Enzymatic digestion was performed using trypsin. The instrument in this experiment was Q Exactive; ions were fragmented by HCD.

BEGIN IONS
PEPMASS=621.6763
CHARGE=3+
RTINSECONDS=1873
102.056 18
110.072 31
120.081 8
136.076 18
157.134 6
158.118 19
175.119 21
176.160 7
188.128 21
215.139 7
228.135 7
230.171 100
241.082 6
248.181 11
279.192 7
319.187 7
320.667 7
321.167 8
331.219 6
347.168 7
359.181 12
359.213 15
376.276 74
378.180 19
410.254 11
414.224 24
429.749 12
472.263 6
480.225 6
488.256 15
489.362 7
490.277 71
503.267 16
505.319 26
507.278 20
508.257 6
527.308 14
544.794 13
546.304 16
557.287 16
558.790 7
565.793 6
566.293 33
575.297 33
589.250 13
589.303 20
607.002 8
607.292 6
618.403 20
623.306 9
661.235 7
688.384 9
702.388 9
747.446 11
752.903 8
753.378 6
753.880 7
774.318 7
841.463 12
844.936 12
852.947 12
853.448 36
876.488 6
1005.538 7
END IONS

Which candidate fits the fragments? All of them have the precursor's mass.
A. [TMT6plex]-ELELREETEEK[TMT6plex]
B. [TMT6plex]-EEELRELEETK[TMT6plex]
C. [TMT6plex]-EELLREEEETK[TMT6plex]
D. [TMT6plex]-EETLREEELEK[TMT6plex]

[TMT6plex]-EETLREEELEK[TMT6plex], listed as D. The b and y ion matches total 5 for A, 6 for B, 6 for C and 16 for D.

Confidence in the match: firm
Fragment matches:
- whole tag, 230.171
- y1, 376.276
- y2, 505.319
- b3, 589.303
- y3, 618.403
- imm E, 102.056
- y6^2+, 503.267
- b2, 488.256
- b1, 359.213
- b5^2+, 429.749
- b5-NH3, 841.463
- y4, 747.446
- b8^2+, 623.306
- y9^2+, 688.384
- b4, 702.388
- y10^2+, 752.903
- y6, 1005.538
- b7^2+, 558.790
- a1, 331.219
- y5, 876.488